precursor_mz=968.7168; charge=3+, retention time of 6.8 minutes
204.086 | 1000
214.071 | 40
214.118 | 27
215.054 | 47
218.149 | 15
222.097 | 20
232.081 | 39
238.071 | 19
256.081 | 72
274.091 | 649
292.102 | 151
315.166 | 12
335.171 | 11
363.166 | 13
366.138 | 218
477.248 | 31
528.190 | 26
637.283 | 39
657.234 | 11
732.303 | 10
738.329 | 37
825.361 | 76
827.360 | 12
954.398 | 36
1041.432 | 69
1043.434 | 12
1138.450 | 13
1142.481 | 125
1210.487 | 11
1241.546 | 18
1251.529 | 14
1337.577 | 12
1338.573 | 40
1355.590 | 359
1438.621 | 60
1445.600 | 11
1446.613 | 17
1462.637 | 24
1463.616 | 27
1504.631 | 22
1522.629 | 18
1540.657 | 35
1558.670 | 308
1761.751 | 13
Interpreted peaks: 218.149 y2 +AK | 477.248 y4 +C[Carbamidomethyl]V | 637.283 y5 +C[Carbamidomethyl] | 738.329 y6 +T | 825.361 y7 +S | 954.398 y8 +E | 1041.432 y9 +S | 1142.481 y10 +T | 1241.546 y11 +V | 214.118 b2 +NV | 315.166 b3 +T | 1138.450 b10 | 204.086 ox HexNAc | 274.091 ox NeuAc-H2O | 292.102 ox NeuAc | 366.138 ox HexHexNAc | 528.190 ox Hex2HexNAc | 657.234 ox HexHexNAcNeuAc | 1043.434 Y4^2 | 1355.590 Y0 | 1558.670 Y1 | 1761.751 Y2
Interpretation: N[Glycan:HexNAc3Hex4NeuAc1]VTSESTC[Carbamidomethyl]C[Carbamidomethyl]VAK, 90%
Mods: an N-glycan of composition HexNAc3Hex4NeuAc1 on N1, carbamidomethylation on C8 and carbamidomethylation on C9 | Elemental formula: C111H186N20O65S2 | Calculated monoisotopic mass: 2903.1305 Da | Explained intensity: 85% | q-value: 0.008 | Protein match: Glycoprotein hormones alpha chain (CGA, P01215) | Protein positions: 76-87 | Precursor neutral mass: 2903.129 Da

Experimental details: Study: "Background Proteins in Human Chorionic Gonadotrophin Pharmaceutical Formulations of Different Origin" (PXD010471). The sample was sourced from Homo sapiens. Proteins were cut into peptides with trypsin. The instrument in this experiment was Q Exactive; ions were fragmented by HCD.